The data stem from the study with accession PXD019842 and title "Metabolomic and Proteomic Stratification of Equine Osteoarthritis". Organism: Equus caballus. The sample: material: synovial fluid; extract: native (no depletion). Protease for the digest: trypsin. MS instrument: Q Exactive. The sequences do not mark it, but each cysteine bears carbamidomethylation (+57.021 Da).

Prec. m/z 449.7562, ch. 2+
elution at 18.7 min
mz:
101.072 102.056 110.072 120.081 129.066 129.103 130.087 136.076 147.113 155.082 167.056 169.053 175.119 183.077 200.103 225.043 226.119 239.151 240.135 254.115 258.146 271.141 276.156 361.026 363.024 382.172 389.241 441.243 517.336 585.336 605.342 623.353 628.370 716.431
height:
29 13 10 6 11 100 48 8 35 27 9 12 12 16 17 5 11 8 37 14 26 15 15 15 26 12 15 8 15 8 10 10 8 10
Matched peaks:
| m/z | ion |
|---|---|
| 147.113 | y1 +K |
| 276.156 | y2 +E |
| 389.241 | y3 +L |
| 517.336 | y4 +K |
| 716.431 | y6 +AQ |
| 183.077 | b2 +[-17.0265]-QA |
| 254.115 | b3 +A |
| 382.172 | b4 +Q |
| 623.353 | b6 +KL |
| 129.103 | y1-H2O |
| 130.087 | y1-NH3 |
| 258.146 | y2-H2O |
| 628.370 | y5-NH3 |
| 605.342 | b6-H2O |
| 155.082 | a2 |
| 226.119 | a3 |
| 441.243 | prec-NH3++ |
| 200.103 | int(AQ) |
| 271.141 | int(AAQ) |
| 101.072 | imm Q |
| 102.056 | imm E |
Proposed peptides: {"[-17.0265]-QAAQKLEK": 0.99}
Monoisotopic mass: 897.4920 Da
Precursor mass error: +6.5 ppm
Bond coverage: 6 of 7
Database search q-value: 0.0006